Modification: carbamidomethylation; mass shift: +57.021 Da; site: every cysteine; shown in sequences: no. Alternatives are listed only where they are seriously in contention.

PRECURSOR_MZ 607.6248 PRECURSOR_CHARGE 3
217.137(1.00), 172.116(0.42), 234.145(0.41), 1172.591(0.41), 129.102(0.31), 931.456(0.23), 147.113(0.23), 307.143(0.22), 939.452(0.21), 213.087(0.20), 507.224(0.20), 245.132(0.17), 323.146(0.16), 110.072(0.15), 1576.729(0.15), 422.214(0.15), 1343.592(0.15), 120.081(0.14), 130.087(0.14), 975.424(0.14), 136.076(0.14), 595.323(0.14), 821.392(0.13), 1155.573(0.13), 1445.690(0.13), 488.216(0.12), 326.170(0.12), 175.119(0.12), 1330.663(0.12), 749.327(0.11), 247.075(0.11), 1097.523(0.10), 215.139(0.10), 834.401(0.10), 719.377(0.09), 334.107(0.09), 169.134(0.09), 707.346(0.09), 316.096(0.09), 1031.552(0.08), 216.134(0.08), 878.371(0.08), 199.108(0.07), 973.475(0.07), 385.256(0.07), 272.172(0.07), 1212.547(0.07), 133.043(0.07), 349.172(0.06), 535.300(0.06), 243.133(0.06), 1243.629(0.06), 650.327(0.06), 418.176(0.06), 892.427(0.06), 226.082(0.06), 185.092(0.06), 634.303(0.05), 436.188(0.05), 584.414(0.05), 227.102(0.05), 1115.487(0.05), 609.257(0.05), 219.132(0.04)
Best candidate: MIMDSAPVNRDELDSK
Confidence: 0.99
Alternative assignments: n/a
Peak annotations:
  129.10 y1-H2O
  130.09 y1-NH3
  147.11 y1
  216.13 y2-H2O
  217.14 a2
  234.15 y2
  245.13 b2
  316.10 internal MDS-H2O
  334.11 internal MDS
  349.17 y3
  1097.52 b10-H2O
  1155.57 y10-NH3
  1172.59 y10
  1212.55 b11-H2O
  1243.63 y11
  1330.66 y12
  1445.69 y13
  1576.73 y14

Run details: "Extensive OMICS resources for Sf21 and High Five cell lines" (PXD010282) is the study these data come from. The study covers Spodoptera frugiperda and Trichoplusia ni. Experimental condition: strain: Sf21; material: cells; extract: tryptic peptides, high pH reversed-phase prefractionated; method: MaxQuant Andromeda peak list, HCD FTMS. Proteolysis: trypsin. Multiply charged fragments may be listed at their singly charged m/z, since the data were charge-deconvoluted.